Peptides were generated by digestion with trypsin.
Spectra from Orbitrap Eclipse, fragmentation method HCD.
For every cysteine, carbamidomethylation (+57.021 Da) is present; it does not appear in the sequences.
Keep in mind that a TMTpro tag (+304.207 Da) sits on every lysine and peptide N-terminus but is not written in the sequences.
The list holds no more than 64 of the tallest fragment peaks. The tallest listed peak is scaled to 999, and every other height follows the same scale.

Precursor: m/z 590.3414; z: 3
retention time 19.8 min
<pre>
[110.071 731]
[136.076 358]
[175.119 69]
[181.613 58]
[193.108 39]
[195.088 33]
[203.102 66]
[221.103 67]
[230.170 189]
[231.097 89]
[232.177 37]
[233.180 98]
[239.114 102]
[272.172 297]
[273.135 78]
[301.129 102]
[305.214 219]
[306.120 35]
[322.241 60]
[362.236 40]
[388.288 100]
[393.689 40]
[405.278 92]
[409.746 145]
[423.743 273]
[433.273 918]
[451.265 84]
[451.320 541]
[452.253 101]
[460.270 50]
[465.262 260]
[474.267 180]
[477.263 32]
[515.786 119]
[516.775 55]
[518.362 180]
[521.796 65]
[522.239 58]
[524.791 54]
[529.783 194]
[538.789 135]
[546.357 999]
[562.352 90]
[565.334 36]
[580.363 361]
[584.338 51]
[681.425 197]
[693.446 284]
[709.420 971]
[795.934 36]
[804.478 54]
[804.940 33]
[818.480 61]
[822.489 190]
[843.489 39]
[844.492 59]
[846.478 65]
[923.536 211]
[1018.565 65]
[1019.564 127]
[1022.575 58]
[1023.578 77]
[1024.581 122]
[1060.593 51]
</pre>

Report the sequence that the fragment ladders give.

The 3+ precursor ion, m/z 590.3414, has neutral mass 1768.002 Da.

y series, read from the C-terminus, starting from water plus a proton (19.018):
y1 451.320: +432.302 = K(+304.21)
y2 580.363: +129.043 = E
y3 693.446: +113.083 = L/I
y4 822.489: +129.043 = E
y5 923.536: +101.047 = T
y6 1060.593: +137.057 = H
Spacing between the final y ion and MH+: 708.42 = an unassigned stretch

b ions: N-terminus first, starting mass one proton (1.007):
b1 433.273: +432.266 = Q with the terminal +304.21
b2 546.357: +113.084 = L/I
b3 709.420: +163.063 = Y
b4 846.478: +137.058 = H

The matched sequence, QIYHTELEK, has a theoretical mass of 1768.002 Da. Caveat: nothing in these steps tells L from I.

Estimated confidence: 0.99
Marked peaks: 546.357 -> b2; 709.420 -> b3; 433.273 -> b1; 110.071 -> imm H; 451.320 -> y1; 580.363 -> y2; 136.076 -> imm Y; 693.446 -> y3; 423.743 -> b4++; 465.262 -> b5-H2O++; 305.214 -> tag ion; 923.536 -> y5; 681.425 -> a3; 529.783 -> b6-H2O++; 822.489 -> y4; 474.267 -> b5++; 518.362 -> a2; 538.789 -> b6++; 301.129 -> internal YH; 239.114 -> internal HT; 405.278 -> a1; 562.352 -> y2-H2O; 231.097 -> internal TE; 273.135 -> internal YH-CO; 221.103 -> internal HT-H2O; 203.102 -> internal TE-CO; 846.478 -> b4; 521.796 -> y6-H2O++; 818.480 -> a4; 804.478 -> y4-H2O; 584.338 -> precursor-H2O+++; 1060.593 -> y6